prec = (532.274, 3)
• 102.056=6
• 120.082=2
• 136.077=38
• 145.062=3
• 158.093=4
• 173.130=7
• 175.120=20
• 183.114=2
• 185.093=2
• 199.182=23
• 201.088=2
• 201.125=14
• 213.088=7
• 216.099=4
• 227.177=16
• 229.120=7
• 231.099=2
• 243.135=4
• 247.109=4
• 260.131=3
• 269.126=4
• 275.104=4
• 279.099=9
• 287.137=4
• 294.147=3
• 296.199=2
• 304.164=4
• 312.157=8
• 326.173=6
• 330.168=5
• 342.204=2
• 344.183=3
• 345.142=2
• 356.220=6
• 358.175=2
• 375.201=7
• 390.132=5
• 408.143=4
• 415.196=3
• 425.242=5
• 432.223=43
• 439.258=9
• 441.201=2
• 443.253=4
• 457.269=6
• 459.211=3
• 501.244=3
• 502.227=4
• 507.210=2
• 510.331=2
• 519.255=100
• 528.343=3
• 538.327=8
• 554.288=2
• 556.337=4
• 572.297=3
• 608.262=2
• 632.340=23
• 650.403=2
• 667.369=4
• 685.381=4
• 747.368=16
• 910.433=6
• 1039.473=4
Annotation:
175.120  y1
304.164  y2
375.201  y3
432.223  y4
519.255  y5
260.131  y5(2+)
632.340  y6
747.368  y7
910.433  y8
1039.473  y9
227.177  b2
356.220  b3
457.269  b4
556.337  b5
685.381  b6
158.093  y1-NH3
287.137  y2-NH3
358.175  y3-NH3
415.196  y4-NH3
501.244  y5-H2O
502.227  y5-NH3
439.258  b4-H2O
538.327  b5-H2O
667.369  b6-H2O
199.182  a2
528.343  a5
145.062  internal-SG
173.130  internal-TV-CO
183.114  internal-TV-H2O
201.088  internal-AE
201.125  internal-TV
213.088  internal-ET-H2O
216.099  internal-SGA
229.120  internal-VE
231.099  internal-ET
243.135  internal-LE
279.099  internal-YN(+0.98)
312.157  internal-ETV-H2O
326.173  internal-LET-H2O
330.168  internal-ETV
344.183  internal-LET
345.142  internal-SGAE
390.132  internal-EYN(+0.98)-H2O
408.143  internal-EYN(+0.98)
443.253  internal-LETV
459.211  internal-ETVE
507.210  internal-VEYN(+0.98)
102.056  E immonium
136.077  Y immonium
Call: LLETVEYN(+0.98)ISGAER, probability 99%
Elemental formula: C69H111N17O26
Monoisotopic mass: 1593.7886 Da
Explained intensity: 92%
Cleavages seen: 12 of 13
Taxon: Homo sapiens
Observed mass: 1593.800 Da

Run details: The sample was sourced from Homo sapiens. The sample: material: cell-derived extracellular matrix. The digesting enzyme was trypsin. Fragmentation by HCD.